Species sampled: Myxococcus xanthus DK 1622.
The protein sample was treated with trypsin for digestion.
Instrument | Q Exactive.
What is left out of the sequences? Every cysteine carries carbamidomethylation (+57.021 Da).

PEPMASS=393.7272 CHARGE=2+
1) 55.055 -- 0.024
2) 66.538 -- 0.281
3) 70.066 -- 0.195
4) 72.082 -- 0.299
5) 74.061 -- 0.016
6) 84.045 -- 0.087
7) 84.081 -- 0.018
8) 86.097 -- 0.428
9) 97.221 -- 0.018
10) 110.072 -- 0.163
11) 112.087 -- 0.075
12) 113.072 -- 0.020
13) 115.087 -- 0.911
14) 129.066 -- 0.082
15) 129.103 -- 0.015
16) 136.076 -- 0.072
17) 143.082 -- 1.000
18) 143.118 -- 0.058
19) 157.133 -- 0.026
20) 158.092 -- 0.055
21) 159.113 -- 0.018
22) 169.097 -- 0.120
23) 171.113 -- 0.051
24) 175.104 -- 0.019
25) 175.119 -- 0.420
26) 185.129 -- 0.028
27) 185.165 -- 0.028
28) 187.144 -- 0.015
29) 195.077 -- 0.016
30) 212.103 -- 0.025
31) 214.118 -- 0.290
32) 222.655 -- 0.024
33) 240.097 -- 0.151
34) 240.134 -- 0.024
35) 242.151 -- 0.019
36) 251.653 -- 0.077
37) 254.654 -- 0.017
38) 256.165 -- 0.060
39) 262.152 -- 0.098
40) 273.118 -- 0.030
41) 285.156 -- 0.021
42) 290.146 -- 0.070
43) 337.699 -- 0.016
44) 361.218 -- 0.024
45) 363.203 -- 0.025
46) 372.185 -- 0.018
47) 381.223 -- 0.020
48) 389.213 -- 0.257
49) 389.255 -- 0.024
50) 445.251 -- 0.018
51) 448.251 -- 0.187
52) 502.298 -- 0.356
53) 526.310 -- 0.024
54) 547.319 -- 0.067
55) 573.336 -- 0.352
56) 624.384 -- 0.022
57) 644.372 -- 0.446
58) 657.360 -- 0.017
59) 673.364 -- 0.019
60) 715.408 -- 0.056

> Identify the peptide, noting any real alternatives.
#1 AAAALVDR: almost certain

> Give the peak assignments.
| m/z | ion |
|---|---|
| 72.082 | imm V |
| 86.097 | imm L/I |
| 112.087 | imm R-17 |
| 115.087 | a2 |
| 143.082 | b2 |
| 157.133 | AL-28 internal |
| 158.092 | y1-17 |
| 175.119 | y1 |
| 185.129 | AL internal |
| 214.118 | b3 |
| 251.653 | y4(2+) |
| 256.165 | AAL internal |
| 273.118 | y2-17 |
| 285.156 | b4 |
| 290.146 | y2 |
| 372.185 | y3-17 |
| 389.213 | y3 |
| 502.298 | y4 |
| 573.336 | y5 |
| 644.372 | y6 |
| 715.408 | y7 |